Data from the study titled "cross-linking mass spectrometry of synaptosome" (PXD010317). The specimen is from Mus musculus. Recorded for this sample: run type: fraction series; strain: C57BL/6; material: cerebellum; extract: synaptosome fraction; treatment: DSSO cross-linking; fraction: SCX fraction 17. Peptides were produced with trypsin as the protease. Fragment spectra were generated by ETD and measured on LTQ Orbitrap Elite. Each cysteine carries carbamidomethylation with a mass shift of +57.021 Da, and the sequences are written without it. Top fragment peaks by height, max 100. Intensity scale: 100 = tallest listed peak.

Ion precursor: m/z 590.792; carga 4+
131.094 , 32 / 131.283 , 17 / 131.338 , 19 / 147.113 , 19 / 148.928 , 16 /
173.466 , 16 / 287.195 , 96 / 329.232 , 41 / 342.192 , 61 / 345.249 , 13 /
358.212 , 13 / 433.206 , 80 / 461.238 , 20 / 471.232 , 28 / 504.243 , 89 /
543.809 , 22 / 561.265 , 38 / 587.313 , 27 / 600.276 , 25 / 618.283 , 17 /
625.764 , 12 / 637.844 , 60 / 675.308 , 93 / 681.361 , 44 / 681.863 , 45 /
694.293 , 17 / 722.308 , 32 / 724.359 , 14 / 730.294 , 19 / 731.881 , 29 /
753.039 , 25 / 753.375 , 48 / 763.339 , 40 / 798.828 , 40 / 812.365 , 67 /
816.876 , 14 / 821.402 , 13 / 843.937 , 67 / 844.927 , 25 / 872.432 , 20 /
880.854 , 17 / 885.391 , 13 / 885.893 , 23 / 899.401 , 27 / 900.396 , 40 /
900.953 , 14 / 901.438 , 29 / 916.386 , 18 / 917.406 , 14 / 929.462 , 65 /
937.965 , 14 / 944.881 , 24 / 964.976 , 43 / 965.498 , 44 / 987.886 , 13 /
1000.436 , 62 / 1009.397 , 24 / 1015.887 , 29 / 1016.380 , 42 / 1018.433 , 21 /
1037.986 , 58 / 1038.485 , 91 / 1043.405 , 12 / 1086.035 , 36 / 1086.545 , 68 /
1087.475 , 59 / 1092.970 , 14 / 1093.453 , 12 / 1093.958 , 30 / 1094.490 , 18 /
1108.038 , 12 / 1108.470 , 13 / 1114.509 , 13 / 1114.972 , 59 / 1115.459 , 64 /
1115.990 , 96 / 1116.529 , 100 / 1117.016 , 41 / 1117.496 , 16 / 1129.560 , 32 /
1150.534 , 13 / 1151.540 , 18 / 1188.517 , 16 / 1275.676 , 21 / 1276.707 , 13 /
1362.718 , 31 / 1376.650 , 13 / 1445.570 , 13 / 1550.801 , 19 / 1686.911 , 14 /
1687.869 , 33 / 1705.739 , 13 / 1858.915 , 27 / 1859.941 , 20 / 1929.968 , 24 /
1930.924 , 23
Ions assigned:
147.113: y1
131.094: z1
287.195: z2
543.809: z10 2+
587.313: z11 2+
637.844: z12 2+
681.361: z13 2+
731.881: z14 2+
843.937: z16 2+
872.432: z17 2+
900.953: z18 2+
929.462: z19 2+
964.976: z20 2+
753.039: z24 3+
433.206: c5
504.243: c6
561.265: c7
618.283: c8
675.308: c9
812.365: c10
899.401: c11
1000.436: c12
1087.475: c13
1188.517: c14
917.406: c21 2+
1037.986: c23 2+
1362.718: z13+H
1550.801: z15+H
1687.869: z16+H
1858.915: z19+H
1929.968: z20+H
681.863: z13 2+ M+1
753.375: z24 3+ M+1
1038.485: c23 2+ M+1
Top hit: SSSPGAGGGHSTSTSTSPATTLQRK
Confidence: 99%
Mods: none; Molecular formula: C94H158N32O39; Calculated monoisotopic mass: 2359.1364 Da; Intensity explained: 48%; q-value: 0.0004; Protein match: IQ motif and Sec7 domain 2 (Iqsec2, A0A9L6KDT1); Protein's organism: Mus musculus; Observed mass: 2359.139 Da